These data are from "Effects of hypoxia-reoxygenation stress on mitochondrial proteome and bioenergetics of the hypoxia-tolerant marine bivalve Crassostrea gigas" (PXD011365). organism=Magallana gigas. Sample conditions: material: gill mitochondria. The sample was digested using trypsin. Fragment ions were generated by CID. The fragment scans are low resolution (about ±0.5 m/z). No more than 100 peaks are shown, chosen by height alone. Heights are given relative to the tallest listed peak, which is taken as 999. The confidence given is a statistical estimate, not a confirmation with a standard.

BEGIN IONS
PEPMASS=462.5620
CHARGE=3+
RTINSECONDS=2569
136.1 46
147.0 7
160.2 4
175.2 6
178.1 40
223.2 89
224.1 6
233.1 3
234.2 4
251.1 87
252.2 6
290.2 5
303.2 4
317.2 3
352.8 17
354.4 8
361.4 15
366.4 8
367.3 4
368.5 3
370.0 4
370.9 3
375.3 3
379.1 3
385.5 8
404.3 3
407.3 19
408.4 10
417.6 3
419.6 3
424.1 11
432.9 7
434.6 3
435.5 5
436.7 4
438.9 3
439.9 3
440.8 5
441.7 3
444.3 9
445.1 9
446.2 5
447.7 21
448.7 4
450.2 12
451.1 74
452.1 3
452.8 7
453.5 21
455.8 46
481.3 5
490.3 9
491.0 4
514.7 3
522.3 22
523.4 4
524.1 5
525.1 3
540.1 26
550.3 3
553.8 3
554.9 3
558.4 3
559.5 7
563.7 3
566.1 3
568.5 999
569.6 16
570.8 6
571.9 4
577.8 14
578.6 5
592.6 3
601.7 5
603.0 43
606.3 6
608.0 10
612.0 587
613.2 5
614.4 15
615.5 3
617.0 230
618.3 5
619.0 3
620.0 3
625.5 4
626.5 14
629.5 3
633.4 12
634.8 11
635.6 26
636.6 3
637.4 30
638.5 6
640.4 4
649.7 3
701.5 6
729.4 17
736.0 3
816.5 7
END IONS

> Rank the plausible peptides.
YSGGREVDDFLK (confidence 0.99)

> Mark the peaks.
y4	522.3
y5	637.4
y9^2	540.1
y10^2	568.5
y11^2	612.0
b2	251.1
y11-H2O^2	603.0
a2	223.2
y4 iso1	523.4
y5 iso1	638.5